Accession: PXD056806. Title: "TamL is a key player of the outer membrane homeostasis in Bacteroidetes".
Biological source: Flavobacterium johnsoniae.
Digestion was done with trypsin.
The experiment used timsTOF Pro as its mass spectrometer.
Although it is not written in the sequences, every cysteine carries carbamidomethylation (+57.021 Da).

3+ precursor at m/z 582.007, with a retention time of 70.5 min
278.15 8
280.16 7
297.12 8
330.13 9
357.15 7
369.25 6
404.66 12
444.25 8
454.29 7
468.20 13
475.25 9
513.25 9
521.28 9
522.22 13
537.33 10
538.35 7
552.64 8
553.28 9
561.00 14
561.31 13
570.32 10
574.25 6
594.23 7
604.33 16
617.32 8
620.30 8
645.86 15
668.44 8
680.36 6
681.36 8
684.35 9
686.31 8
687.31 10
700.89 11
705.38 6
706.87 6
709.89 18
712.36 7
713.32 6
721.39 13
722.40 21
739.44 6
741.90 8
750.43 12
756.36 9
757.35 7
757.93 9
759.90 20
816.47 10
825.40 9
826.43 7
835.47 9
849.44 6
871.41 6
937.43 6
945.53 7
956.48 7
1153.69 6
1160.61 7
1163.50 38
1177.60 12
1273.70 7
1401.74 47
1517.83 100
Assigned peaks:
ion	m/z
y13	1517.83
y12-NH3	1401.74
y12++	709.89
y11++	645.86
y6	721.39
y10	1177.60
y12-H2O++	700.89
y4	521.28
y2	278.15
y5-NH3	617.32
b6	668.44
internal SIDK	444.25
y10-NH3	1160.61
y11-NH3	1273.70
y7	849.44
First choice: ILVQITNLQSIDKMK
Confidence in the match: 99%
PTMs: none; Bond coverage: 9 of 14; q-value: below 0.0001